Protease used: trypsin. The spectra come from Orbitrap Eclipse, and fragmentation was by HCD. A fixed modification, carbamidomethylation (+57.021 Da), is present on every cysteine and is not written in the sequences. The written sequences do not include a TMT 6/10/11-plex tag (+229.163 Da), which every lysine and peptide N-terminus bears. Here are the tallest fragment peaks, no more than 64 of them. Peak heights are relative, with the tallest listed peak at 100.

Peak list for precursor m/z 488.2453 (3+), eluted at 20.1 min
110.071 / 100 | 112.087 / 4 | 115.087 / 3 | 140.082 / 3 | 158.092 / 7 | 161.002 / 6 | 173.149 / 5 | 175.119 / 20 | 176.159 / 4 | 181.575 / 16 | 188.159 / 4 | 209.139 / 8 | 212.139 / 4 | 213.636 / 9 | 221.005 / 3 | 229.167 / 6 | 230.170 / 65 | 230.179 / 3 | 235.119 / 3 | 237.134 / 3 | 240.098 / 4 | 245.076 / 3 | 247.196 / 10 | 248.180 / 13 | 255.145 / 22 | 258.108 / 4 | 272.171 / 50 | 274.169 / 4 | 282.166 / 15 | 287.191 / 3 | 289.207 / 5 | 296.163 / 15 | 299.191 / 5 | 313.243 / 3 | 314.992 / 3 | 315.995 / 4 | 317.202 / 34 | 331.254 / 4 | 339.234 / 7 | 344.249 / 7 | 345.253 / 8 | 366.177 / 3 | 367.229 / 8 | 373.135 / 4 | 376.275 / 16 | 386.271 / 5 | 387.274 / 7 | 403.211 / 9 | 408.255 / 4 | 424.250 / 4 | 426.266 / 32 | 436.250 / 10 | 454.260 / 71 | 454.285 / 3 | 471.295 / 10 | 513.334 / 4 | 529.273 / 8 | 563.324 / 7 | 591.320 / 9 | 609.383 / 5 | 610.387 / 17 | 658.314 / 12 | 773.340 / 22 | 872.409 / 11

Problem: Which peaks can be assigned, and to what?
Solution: [(175.12, "y1 +R"), (272.17, "y2 +P"), (529.27, "y4 +QE"), (658.31, "y5 +E"), (773.34, "y6 +D"), (872.41, "y7 +V"), (317.20, "b1 +S"), (454.26, "b2 +H"), (591.32, "b3 +H"), (296.16, "b3++"), (403.21, "b5++ +VD"), (158.09, "y1-NH3"), (255.15, "y2-NH3"), (436.25, "b2-H2O"), (289.21, "a1"), (426.27, "a2"), (563.32, "a3"), (209.14, "int HV-CO"), (237.13, "int HV"), (240.10, "int EQ-H2O"), (245.08, "int DE"), (258.11, "int EQ"), (373.14, "int DEQ"), (110.07, "Imm-H"), (112.09, "Imm-R-NH3"), (230.17, "tag ion")]

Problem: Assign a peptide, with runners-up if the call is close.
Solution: {"SHHVDEQEPR": "99%"}